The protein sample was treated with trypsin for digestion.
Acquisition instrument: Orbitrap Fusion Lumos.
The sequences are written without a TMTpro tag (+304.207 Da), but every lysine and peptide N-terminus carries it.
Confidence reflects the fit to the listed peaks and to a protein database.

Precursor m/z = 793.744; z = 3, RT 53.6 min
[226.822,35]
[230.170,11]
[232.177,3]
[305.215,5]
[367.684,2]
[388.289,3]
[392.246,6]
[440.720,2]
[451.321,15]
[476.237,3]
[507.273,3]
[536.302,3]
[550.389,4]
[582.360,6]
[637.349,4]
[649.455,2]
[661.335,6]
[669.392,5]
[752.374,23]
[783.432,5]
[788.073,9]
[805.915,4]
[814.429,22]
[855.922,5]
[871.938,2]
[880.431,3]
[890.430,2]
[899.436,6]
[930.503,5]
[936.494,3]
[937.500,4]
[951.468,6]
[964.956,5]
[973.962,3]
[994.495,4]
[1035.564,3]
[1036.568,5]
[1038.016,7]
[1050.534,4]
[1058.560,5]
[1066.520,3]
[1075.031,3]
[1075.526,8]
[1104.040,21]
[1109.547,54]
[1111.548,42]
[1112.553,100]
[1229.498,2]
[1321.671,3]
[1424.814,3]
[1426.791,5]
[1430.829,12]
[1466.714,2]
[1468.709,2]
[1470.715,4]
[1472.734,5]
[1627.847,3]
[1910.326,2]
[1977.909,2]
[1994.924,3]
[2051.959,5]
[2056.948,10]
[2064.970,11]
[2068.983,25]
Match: SGSTDQAVRDQFNSMK [firm]
Modifications: only the fixed ones
Calculated monoisotopic mass: 2378.2146 Da
Explained intensity: 28%
Bond coverage: 13 of 15
Neutral mass: 2378.210 Da
Matched peaks: 305.215: tag ion, 392.246: b1, 451.321: y1, 536.302: b3, 582.360: y2, 637.349: b4, 661.335: b10^2, 669.392: y3, 752.374: b5, 783.432: y4, 788.073: p-NH3^3, 805.915: y11-NH3^2, 814.429: y11^2, 855.922: b13^2, 871.938: y12^2, 880.431: b6, 890.430: b14-H2O^2, 899.436: b14^2, 930.503: y5, 951.468: b7, 964.956: b15^2, 994.495: y15^2, 1050.534: b8, 1058.560: y6, 1321.671: b10, 1627.847: y11